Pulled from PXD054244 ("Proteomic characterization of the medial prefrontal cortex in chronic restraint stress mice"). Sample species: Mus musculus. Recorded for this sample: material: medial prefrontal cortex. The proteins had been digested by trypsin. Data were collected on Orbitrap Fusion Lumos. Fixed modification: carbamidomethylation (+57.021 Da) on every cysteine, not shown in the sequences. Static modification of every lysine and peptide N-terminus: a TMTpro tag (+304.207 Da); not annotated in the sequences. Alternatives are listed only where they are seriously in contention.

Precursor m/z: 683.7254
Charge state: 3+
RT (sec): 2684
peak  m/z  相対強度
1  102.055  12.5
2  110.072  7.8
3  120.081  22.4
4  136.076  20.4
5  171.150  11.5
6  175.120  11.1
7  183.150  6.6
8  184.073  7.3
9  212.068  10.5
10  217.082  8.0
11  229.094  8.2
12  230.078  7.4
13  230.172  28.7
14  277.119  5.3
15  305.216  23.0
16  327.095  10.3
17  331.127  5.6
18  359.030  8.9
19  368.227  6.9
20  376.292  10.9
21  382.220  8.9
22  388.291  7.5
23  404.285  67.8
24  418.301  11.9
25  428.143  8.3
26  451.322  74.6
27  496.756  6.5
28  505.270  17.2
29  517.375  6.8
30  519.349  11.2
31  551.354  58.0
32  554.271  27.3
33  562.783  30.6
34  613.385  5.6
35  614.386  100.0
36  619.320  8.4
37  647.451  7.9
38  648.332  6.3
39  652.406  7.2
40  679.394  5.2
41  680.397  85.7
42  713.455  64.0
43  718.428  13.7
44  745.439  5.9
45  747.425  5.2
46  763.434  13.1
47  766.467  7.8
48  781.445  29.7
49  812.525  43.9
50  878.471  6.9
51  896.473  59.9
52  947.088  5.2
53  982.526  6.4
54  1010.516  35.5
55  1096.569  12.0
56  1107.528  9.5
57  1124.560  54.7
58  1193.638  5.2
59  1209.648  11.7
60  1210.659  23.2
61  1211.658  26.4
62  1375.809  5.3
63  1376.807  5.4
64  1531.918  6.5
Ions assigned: y1+ +K at 451.322, y2+ +Y at 614.386, y3+ +V at 713.455, y4+ +V at 812.525, b1+ +V at 404.285, b2+ +F at 551.354, b3+ +E at 680.397, b4+ +T at 781.445, b5+ +D at 896.473, b6+ +N at 1010.516, b7+ +N at 1124.560, b4-H2O+ at 763.434, b5-H2O+ at 878.471, b7-NH3+ at 1107.528, a1+ at 376.292, a3+ at 652.406, a6+ at 982.526, a7+ at 1096.569, int(TD) at 217.082, int(NN) at 229.094, int(DN) at 230.078, int(FE) at 277.119, int(TDN) at 331.127, immonium E at 102.055, immonium F at 120.081, immonium Y at 136.076, cleaved tag at 305.216
Proposed peptide: VFETDNNIVVYK - high, 99%
Chemical formula: C82[13C]14H151N17[15N]4O27
Theoretical neutral mass: 2048.1439 Da
Share of listed intensity explained: 68%
Cleavages seen: 11 of 11
Species: Mus musculus
Measured neutral mass: 2048.154 Da